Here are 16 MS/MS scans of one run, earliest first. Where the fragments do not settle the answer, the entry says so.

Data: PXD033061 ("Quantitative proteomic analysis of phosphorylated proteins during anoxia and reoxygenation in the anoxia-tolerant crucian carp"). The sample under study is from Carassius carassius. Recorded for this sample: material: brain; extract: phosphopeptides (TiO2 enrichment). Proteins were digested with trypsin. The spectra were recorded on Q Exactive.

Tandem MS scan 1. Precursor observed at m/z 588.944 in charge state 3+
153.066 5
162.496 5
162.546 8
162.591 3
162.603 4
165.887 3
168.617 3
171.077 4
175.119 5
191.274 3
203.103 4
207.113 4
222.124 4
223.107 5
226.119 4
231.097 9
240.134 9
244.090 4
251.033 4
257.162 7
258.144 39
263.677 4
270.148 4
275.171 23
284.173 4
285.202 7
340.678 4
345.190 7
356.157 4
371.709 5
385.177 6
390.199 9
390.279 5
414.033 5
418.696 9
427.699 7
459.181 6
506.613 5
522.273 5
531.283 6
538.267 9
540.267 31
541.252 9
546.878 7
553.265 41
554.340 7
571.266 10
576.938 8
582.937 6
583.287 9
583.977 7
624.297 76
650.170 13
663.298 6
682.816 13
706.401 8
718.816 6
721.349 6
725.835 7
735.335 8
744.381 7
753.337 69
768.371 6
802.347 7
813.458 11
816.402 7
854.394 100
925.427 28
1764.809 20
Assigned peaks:
* 203.103 = int. TE-CO
* 231.097 = int. TE
* 257.162 = y2-H2O
* 258.144 = y2-NH3
* 275.171 = y2
* 285.202 = b2
* 371.709 = b7-H3PO4²⁺
* 390.199 = y3
* 418.696 = y7-H2O²⁺
* 427.699 = y7²⁺
* 522.273 = b10-H3PO4²⁺
* 553.265 = y4
* 554.340 = b5-H3PO4
* 571.266 = b10²⁺
* 582.937 = precursor-H2O³⁺
* 624.297 = y5
* 721.349 = b6-H2O
* 735.335 = y6-H2O
* 753.337 = y6
* 813.458 = b8-H3PO4
* 854.394 = y7
* 925.427 = y8
* 1764.809 = precursor
Top hit: RKS[+79.9663]LSSTATEAYDQK (0.45); else RKSLS[+79.9663]STATEAYDQK (0.30); else RKSLSS[+79.9663]TATEAYDQK (0.20)
Localization is not certain.
Measured neutral mass: 1763.810 Da

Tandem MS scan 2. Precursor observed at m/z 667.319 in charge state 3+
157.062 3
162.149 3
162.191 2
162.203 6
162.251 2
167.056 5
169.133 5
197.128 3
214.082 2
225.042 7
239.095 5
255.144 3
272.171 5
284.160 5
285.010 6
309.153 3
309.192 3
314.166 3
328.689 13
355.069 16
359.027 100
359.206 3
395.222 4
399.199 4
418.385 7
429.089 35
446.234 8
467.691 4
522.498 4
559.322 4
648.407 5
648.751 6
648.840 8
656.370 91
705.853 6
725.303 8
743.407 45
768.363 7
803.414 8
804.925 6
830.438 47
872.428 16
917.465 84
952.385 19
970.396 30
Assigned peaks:
* 255.144 = y2-NH3
* 272.171 = y2
* 314.166 = b7-H3PO4²⁺
* 328.689 = y6²⁺
* 359.206 = y3
* 446.234 = y4
* 559.322 = y5
* 656.370 = y6
* 725.303 = b7
* 743.407 = y7
* 830.438 = y8
* 872.428 = b10-H3PO4
* 917.465 = y9
* 952.385 = b10-H2O
* 970.396 = b10
Top hit: SRSVS[+79.9663]GASTGLSSSPLSSPR (0.40); else SRS[+79.9663]VSGASTGLSSSPLSSPR (0.30); else S[+79.9663]RSVSGASTGLSSSPLSSPR (0.20)
Localization is not certain.
Measured neutral mass: 1998.935 Da

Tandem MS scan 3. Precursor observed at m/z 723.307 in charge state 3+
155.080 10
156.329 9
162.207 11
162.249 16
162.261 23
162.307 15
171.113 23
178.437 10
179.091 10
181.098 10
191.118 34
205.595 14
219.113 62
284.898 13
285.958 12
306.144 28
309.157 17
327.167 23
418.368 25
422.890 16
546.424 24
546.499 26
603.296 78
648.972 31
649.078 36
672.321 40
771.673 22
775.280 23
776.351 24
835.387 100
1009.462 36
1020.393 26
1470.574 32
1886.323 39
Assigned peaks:
* 155.080 = int. GP
* 191.118 = a2
* 219.113 = b2
* 306.144 = b3
* 309.157 = int. PTQ-H2O
* 327.167 = int. PTQ
* 603.296 = y5
* 672.321 = y6-H3PO4
* 776.351 = b8
* 835.387 = y7-H3PO4
* 1020.393 = y8
Top hit: FASPTQSGPTSSSYS[+79.9663]PTEEK (0.90)
Modifications: phosphorylation on S15
Formula: C89H135N22O39P
Theoretical neutral mass: 2166.8994 Da
Measured neutral mass: 2166.899 Da

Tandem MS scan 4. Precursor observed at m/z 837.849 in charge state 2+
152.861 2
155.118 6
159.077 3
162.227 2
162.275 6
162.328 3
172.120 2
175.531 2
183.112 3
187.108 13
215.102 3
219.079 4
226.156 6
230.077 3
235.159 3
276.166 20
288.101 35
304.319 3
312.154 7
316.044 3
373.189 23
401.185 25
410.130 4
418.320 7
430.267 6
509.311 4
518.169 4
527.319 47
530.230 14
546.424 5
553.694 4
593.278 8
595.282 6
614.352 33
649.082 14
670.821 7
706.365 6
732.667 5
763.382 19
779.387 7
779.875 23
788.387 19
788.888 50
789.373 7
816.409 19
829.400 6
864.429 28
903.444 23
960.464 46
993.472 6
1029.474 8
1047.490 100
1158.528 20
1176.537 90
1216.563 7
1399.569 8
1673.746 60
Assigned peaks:
* 187.108 = int. SV
* 219.079 = b2
* 288.101 = b3-H3PO4
* 401.185 = b4-H3PO4
* 410.130 = int. S[+79.9663]IE
* 430.267 = y4
* 509.311 = y5-H2O
* 527.319 = y5
* 530.230 = b5-H3PO4
* 614.352 = y6
* 816.409 = y8
* 903.444 = y9
* 960.464 = y10
* 1047.490 = y11
* 1158.528 = y12-H2O
* 1176.537 = y12
Top hit: SMS[+79.9663]IESGSSDSPPSVK (0.85); else S[+79.9663]MSIESGSSDSPPSVK (0.15)
Localization is not certain.
Modifications: phosphorylation on S3
Formula: C64H108N17O31PS
Theoretical neutral mass: 1673.6855 Da
Measured neutral mass: 1673.683 Da

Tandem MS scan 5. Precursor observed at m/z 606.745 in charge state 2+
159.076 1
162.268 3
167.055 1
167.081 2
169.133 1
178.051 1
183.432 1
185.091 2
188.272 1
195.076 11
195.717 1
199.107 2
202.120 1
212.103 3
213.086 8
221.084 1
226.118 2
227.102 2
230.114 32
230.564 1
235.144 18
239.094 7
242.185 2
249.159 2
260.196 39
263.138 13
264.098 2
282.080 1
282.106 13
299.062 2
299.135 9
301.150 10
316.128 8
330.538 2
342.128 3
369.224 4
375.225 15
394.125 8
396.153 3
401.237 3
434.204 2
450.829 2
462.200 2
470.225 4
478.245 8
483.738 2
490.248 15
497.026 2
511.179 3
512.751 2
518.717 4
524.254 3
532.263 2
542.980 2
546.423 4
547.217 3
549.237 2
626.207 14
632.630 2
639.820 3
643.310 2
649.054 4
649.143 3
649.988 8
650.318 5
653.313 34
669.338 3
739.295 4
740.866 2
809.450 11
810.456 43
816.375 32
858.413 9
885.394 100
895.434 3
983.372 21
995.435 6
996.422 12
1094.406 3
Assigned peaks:
* 202.120 = a2
* 212.103 = b2-H2O
* 213.086 = b2-NH3
* 230.114 = b2
* 242.185 = y2-H2O
* 260.196 = y2
* 299.135 = b3-H3PO4
* 375.225 = y3
* 394.125 = int. YDD
* 462.200 = b4-H3PO4
* 490.248 = y4
* 547.217 = y8-H2O²⁺
* 653.313 = y5
* 816.375 = y6
* 885.394 = y7-H3PO4
* 983.372 = y7
* 1094.406 = y8-NH3
Top hit: TQS[+79.9663]YYDDLK (0.99)
Modifications: phosphorylation on S3
Formula: C50H74N11O22P
Theoretical neutral mass: 1211.4748 Da
Measured neutral mass: 1211.475 Da

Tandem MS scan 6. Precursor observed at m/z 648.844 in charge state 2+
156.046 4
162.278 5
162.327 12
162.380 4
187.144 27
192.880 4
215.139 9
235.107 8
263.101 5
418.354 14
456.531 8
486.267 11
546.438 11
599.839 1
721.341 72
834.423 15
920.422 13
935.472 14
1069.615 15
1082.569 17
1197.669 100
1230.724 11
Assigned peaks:
* 187.144 = a2
* 215.139 = b2
* 721.341 = y8
* 834.423 = y9
* 935.472 = y10
Top hit: TLFTLGSGSQASK (0.90)
Modifications: none
Formula: C56H93N15O20
Theoretical neutral mass: 1295.6721 Da
Measured neutral mass: 1295.673 Da

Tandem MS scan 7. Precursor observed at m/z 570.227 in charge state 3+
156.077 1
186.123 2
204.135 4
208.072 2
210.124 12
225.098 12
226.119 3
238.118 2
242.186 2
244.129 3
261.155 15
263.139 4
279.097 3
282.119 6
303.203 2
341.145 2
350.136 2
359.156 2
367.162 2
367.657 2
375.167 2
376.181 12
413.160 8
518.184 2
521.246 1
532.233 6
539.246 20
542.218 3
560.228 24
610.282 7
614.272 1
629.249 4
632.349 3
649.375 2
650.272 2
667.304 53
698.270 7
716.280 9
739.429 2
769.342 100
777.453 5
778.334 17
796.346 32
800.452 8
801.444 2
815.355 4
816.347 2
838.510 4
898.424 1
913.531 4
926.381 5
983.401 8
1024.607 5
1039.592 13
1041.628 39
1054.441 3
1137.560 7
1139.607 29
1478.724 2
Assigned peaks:
* 225.098 = b2
* 244.129 = y2-NH3
* 261.155 = y2
* 279.097 = int. YD
* 282.119 = b3
* 350.136 = int. AYD
* 359.156 = y3-NH3
* 376.181 = y3
* 413.160 = b4
* 532.233 = a5
* 539.246 = y4
* 542.218 = b5-H2O
* 560.228 = b5
* 610.282 = y5
* 629.249 = b6-H3PO4
* 650.272 = y6-NH3
* 667.304 = y6
* 716.280 = b7-H3PO4
* 778.334 = y7-H2O
* 796.346 = y7
* 815.355 = b8-H3PO4
Top hit: SHGMFS[+79.9663]SVEGAYDNK (0.50); else SHGMFSS[+79.9663]VEGAYDNK (0.45)
Localization is not certain.
Measured neutral mass: 1707.659 Da

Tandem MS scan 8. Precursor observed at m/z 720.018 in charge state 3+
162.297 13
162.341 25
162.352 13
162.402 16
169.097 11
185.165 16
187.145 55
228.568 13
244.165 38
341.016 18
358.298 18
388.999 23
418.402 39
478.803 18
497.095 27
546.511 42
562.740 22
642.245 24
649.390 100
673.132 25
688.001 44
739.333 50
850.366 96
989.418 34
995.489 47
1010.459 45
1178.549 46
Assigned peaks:
* 169.097 = b2
* 244.165 = y2
* 739.333 = y6
* 850.366 = y7-NH3
* 995.489 = y17²⁺
* 1178.549 = b11
Top hit: APPPKEDESLNIQNSLT[+79.9663]PK (0.50); else APPPKEDESLNIQNS[+79.9663]LTPK (0.05); else another sequence or form (0.45)
Localization is not certain.
Measured neutral mass: 2157.032 Da

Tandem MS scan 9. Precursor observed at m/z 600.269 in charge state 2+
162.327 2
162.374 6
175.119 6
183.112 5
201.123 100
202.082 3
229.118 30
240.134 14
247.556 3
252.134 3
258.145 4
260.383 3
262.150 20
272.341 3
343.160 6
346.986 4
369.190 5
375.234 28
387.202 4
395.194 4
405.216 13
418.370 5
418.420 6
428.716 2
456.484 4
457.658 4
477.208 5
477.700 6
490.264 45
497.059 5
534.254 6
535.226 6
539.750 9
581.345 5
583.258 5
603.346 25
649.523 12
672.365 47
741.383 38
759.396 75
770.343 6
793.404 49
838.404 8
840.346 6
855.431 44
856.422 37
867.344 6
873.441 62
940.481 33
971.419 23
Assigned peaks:
* 175.119 = y1
* 201.123 = a2
* 202.082 = int. NS
* 229.118 = b2
* 262.150 = y2
* 343.160 = b3
* 375.234 = y3
* 477.208 = y8-H2O²⁺
* 477.700 = y8-NH3²⁺
* 490.264 = y4
* 603.346 = y5
* 672.365 = y6-H3PO4
* 759.396 = y7-H3PO4
* 770.343 = y6
* 840.346 = y7-NH3
* 873.441 = y8-H3PO4
* 971.419 = y8
Top hit: DLNSS[+79.9663]IDISR (0.99)
Modifications: phosphorylation on S5
Formula: C45H79N14O22P
Theoretical neutral mass: 1198.5231 Da
Measured neutral mass: 1198.523 Da

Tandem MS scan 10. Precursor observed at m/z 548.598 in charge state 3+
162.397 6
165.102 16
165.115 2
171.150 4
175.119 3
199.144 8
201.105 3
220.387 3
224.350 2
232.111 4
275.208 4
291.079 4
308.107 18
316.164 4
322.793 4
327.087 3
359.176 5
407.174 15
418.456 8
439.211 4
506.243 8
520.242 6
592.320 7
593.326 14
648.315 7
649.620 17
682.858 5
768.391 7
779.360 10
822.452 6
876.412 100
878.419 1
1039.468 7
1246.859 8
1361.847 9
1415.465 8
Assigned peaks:
* 171.150 = int. VV-CO
* 199.144 = int. VV
* 275.208 = y2
* 308.107 = b2
* 359.176 = int. C[+57.0215]VV
* 407.174 = b3
* 506.243 = b4
* 520.242 = y8²⁺
* 648.315 = y5
* 779.360 = y6
* 876.412 = y7
* 1039.468 = y8
Top hit: FC[+57.0215]VVVYPMEDEKK (0.99)
Modifications: carbamidomethylation on C2
Formula: C74H114N16O22S2
Theoretical neutral mass: 1642.7735 Da
Measured neutral mass: 1642.772 Da

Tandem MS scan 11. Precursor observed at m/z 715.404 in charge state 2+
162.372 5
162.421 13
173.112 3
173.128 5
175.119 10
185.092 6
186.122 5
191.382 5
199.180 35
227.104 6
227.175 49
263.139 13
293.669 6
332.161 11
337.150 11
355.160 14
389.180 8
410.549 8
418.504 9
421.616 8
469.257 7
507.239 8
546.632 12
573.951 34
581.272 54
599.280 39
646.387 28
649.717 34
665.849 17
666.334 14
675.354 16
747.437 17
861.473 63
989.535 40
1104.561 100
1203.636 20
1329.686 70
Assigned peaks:
* 175.119 = y1
* 199.180 = a2
* 227.175 = b2
* 646.387 = y6
* 747.437 = y7
* 861.473 = y8
* 989.535 = y9
* 1104.561 = y10
* 1203.636 = y11
Top hit: LLVDQNTGSLTIR (0.99)
Modifications: none
Formula: C61H108N18O21
Theoretical neutral mass: 1428.7936 Da
Measured neutral mass: 1428.793 Da

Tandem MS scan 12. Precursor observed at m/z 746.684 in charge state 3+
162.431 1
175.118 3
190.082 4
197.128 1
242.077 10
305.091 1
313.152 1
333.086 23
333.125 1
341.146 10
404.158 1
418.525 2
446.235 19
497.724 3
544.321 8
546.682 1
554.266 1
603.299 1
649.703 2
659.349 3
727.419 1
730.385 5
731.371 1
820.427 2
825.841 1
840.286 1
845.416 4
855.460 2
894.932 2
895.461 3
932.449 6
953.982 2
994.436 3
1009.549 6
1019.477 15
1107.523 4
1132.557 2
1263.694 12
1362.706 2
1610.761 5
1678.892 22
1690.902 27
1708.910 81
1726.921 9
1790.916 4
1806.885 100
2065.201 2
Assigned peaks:
* 175.118 = y1
* 197.128 = int. VP
* 305.091 = a3
* 333.086 = b3
* 446.235 = y4
* 727.419 = int. PVFQVR
* 731.371 = y7
* 1610.761 = y14
* 1708.910 = y16-H3PO4
* 1806.885 = y16
Top hit: DGC[+57.0215]VPVFQVRPT[+79.9663]APSTPSSR (0.75); else DGC[+57.0215]VPVFQVRPTAPST[+79.9663]PSSR (0.10); else DGC[+57.0215]VPVFQVRPTAPS[+79.9663]TPSSR (0.05)
Localization is not certain.
Measured neutral mass: 2237.030 Da

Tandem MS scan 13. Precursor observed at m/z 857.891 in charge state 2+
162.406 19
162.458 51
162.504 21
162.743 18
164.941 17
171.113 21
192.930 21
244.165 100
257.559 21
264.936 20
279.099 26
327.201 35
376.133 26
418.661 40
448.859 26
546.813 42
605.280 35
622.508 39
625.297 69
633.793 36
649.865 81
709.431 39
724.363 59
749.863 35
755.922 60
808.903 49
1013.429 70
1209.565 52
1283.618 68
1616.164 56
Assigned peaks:
* 171.113 = b2
* 244.165 = y2
* 279.099 = int. YD
* 327.201 = y3-H3PO4
* 605.280 = y10²⁺
* 625.297 = y5
* 633.793 = y11²⁺
* 724.363 = y6
* 808.903 = precursor-H3PO4²⁺
* 1013.429 = y8
* 1209.565 = y10
* 1283.618 = y12-H3PO4
Top hit: GLYDGPVC[+57.0215]EVTVT[+79.9663]PK (0.99)
Modifications: carbamidomethylation on C8 and phosphorylation on T13
Formula: C72H116N17O27PS
Theoretical neutral mass: 1713.7685 Da
Measured neutral mass: 1713.767 Da

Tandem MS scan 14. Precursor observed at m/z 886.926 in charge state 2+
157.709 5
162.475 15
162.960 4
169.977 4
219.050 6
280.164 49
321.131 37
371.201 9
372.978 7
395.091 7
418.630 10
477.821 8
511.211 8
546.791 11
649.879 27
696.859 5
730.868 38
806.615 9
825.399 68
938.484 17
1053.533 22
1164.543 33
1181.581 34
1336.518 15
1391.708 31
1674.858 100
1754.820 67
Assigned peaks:
* 371.201 = y3
* 730.868 = y13-H3PO4²⁺
* 825.399 = y7
* 938.484 = y8
* 1053.533 = y9
* 1164.543 = y10-NH3
* 1181.581 = y10
* 1391.708 = y12
Top hit: TLS[+79.9663]PLQDLPEIDHSK (0.95)
Modifications: phosphorylation on S3
Formula: C74H122N19O29P
Theoretical neutral mass: 1771.8393 Da
Measured neutral mass: 1771.837 Da

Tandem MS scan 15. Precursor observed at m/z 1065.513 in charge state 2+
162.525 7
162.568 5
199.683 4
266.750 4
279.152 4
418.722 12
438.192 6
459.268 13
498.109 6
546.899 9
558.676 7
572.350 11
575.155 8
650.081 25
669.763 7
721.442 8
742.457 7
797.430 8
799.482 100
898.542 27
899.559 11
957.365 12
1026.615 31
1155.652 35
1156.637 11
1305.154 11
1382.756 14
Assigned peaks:
* 459.268 = y4
* 572.350 = y5
* 742.457 = y7
* 799.482 = y8
* 898.542 = y9
* 957.365 = b8-H2O
* 1026.615 = y10
* 1155.652 = y11
* 1382.756 = y13
Top hit: ENEMDENLEQVGGIIGNLR (0.90)
Modifications: none
Formula: C87H144N26O34S
Theoretical neutral mass: 2129.0059 Da
Measured neutral mass: 2129.011 Da

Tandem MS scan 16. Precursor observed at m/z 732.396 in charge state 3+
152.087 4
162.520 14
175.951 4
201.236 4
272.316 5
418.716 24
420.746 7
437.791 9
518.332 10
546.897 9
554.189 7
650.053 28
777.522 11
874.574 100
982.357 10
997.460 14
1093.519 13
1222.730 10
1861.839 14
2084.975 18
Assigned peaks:
* 437.791 = y8²⁺
* 518.332 = int. PPPII
* 554.189 = b5
* 777.522 = y7
* 874.574 = y8
* 982.357 = b9
* 997.460 = b10-H3PO4
Top hit: TGS[+79.9663]LDGQNELLLPPPIIPLK (0.60); else T[+79.9663]GSLDGQNELLLPPPIIPLK (0.30)
Localization is not certain.
Measured neutral mass: 2194.166 Da